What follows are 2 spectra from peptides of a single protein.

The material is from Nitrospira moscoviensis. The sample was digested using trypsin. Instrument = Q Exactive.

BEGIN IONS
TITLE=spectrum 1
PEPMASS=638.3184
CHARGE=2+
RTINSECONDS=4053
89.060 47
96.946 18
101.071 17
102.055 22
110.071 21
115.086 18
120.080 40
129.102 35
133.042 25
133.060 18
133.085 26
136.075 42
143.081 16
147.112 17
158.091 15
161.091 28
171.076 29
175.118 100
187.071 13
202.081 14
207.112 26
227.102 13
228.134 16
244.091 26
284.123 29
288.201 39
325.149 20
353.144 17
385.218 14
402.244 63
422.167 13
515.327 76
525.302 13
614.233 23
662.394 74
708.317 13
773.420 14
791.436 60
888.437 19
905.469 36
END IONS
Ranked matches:
#1 (pyro)-QATSNEFINIR: 99%
Ions assigned:
| m/z | ion |
|---|---|
| 175.118 | y1 |
| 288.201 | y2 |
| 402.244 | y3 |
| 515.327 | y4 |
| 662.394 | y5 |
| 791.436 | y6 |
| 284.123 | b3 |
| 614.233 | b6 |
| 158.091 | y1-NH3 |
| 385.218 | y3-NH3 |
| 773.420 | y6-H2O |
| 353.144 | b4-H2O |
| 202.081 | internal-SN |
| 228.134 | internal-IN |
| 244.091 | internal-NE |
| 101.071 | Q immonium |
| 102.055 | E immonium |
| 120.080 | F immonium |

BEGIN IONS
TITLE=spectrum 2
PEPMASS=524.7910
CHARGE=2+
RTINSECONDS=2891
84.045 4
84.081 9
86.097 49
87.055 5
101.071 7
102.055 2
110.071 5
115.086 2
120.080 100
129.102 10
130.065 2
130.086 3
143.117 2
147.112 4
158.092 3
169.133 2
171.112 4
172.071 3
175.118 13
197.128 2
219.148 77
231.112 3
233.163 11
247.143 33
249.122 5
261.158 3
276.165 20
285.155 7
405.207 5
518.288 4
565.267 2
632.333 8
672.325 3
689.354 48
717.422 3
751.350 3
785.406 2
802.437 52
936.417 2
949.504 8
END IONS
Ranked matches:
#1 VFLGNLETR: 99%
Ions assigned:
| m/z | ion |
|---|---|
| 175.118 | y1 |
| 276.165 | y2 |
| 405.207 | y3 |
| 518.288 | y4 |
| 632.333 | y5 |
| 689.354 | y6 |
| 802.437 | y7 |
| 949.504 | y8 |
| 247.143 | b2 |
| 158.092 | y1-NH3 |
| 672.325 | y6-NH3 |
| 785.406 | y7-NH3 |
| 219.148 | a2 |
| 143.117 | internal-LG-CO |
| 171.112 | internal-LG |
| 172.071 | internal-GN |
| 233.163 | internal-FL-CO |
| 261.158 | internal-FL |
| 285.155 | internal-LGN |
| 84.045 | E-H2O immonium |
| 86.097 | L/I immonium |
| 87.055 | N immonium |
| 102.055 | E immonium |
| 120.080 | F immonium |

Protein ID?
GDP-mannose 4,6-dehydratase (MUR, A0A0K2GG12).

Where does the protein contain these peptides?
QATSNEFINIR (43-53), VFLGNLETR (217-225).

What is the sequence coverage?
They cover 6% of the protein, 20 of its 342 residues.